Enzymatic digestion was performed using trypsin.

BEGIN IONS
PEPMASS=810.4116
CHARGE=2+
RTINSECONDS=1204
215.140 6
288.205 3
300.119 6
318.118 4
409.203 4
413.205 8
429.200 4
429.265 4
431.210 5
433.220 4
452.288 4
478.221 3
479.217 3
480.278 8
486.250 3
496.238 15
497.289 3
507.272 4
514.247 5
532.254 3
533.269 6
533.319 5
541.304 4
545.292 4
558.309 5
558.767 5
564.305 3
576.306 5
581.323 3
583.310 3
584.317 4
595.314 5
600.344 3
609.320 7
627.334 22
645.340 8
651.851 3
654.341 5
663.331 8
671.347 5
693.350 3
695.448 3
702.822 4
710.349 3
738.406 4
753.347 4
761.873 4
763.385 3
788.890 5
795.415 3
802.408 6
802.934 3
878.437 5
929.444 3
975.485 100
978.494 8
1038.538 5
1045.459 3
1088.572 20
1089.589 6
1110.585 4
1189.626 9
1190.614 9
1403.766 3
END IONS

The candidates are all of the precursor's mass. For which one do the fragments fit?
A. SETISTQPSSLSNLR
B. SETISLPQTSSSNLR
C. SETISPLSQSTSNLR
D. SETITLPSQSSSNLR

Answer: D
b and y ion matches: 6 for A, 8 for B, 6 for C and 13 for D.

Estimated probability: 0.99
Interpreted peaks: 215.140 internal TI, 288.205 y2, 300.119 b3-H2O, 413.205 b4-H2O, 431.210 b4, 514.247 b5-H2O, 532.254 b5, 558.309 y5-H2O, 576.306 y5, 595.314 y11++, 627.334 b6-H2O, 645.340 b6, 651.851 y12++, 663.331 y6, 878.437 y8, 975.485 y9, 1088.572 y10, 1189.626 y11, 1403.766 y13